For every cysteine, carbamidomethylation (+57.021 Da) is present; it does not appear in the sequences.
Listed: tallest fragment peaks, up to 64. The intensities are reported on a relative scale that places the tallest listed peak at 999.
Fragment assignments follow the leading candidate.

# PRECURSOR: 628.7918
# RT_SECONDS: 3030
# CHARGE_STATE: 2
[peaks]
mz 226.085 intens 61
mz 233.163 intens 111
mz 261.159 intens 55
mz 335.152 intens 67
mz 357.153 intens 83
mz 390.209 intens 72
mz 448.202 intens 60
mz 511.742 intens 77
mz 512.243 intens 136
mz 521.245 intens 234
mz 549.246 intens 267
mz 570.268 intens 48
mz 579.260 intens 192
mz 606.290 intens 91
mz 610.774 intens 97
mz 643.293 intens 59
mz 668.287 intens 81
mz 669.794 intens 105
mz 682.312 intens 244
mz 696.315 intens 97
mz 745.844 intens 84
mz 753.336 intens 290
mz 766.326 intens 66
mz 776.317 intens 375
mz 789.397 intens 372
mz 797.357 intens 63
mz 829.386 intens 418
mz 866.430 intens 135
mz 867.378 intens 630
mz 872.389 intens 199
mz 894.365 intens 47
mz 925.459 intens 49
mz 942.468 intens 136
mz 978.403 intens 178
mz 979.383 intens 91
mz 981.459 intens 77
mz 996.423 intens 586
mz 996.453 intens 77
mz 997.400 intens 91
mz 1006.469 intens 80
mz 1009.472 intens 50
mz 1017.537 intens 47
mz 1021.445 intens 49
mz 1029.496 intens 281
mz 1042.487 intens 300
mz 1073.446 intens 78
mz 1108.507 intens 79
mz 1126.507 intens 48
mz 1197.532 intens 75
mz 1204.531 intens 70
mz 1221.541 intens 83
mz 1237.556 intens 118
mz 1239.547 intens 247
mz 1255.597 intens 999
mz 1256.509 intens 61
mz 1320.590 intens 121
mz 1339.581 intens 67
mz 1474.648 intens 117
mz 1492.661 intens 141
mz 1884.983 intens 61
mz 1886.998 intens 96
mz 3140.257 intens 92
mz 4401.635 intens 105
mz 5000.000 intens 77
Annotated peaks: y2 335.152 | y4 549.246 | y5 696.315 | y6 753.336 | y7 867.378 | y8 996.423 | b2 261.159 | y8-H2O 978.403 | a2 233.163
First choice: FLENGFDVCR [high, 99%]
Modified residues: only the fixed ones; Elemental formula: C55H81N15O17S; Monoisotopic mass: 1255.5656 Da; Observed mass: 1255.569 Da; Order taken from the database: F1-L2, D7-V8, C9-R10
Looks chimeric with: LNSLFSADAYR/2 at m/z 628.82, with y6 682.312 | y7 829.386 | y8 942.468 | y9 1029.496

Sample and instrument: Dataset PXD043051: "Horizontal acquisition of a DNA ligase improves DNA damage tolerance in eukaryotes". Taxon: Adineta vaga. Sample conditions: material: whole animal soluble protein extract. Protease for the digest: trypsin. Tandem mass spectra were obtained on timsTOF Pro.